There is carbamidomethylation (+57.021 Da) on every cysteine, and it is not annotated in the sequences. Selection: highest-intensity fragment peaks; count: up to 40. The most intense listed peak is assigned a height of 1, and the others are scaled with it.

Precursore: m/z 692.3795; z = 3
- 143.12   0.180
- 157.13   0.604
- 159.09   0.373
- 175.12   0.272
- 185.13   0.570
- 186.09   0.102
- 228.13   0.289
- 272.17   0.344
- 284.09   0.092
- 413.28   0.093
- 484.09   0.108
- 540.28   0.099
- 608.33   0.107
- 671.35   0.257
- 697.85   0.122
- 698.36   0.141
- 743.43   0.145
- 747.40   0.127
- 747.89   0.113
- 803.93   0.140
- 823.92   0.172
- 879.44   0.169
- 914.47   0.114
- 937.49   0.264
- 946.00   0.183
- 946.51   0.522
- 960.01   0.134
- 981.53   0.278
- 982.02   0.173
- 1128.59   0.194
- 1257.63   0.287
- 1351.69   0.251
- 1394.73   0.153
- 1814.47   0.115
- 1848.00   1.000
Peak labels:
ion	m/z
y1 +R	175.12
y2 +P	272.17
y7	914.47
y9 +TL	1128.59
y10 +E	1257.63
y11++ +H	697.85
y13++ +LV	803.93
y17++	946.00
y18++ +A	981.53
b2 +LA	185.13
y17-NH3++	937.49
a2	157.13
internal-AGG	186.09
internal-QV	228.13
y11++ 13C	698.36
Putative peptide: LAGGAVLVHETLDQVK(+43.01)EPR (0.45)
Observed mass: 2074.117 Da

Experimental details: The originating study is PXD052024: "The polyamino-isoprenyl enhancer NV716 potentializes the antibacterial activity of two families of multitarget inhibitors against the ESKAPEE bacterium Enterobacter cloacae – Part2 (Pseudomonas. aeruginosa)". Sampled organism(s): Pseudomonas aeruginosa BWHPSA046. Sample details: strain: PAO1; material: total cell lysate; extract: streptavidin enrichment of desthiobiotin-clicked proteins. Cleavage enzyme: trypsin. These spectra were measured on Q Exactive Plus. Processing: isotope clusters collapsed and converted to charge 1; other peaks left as measured.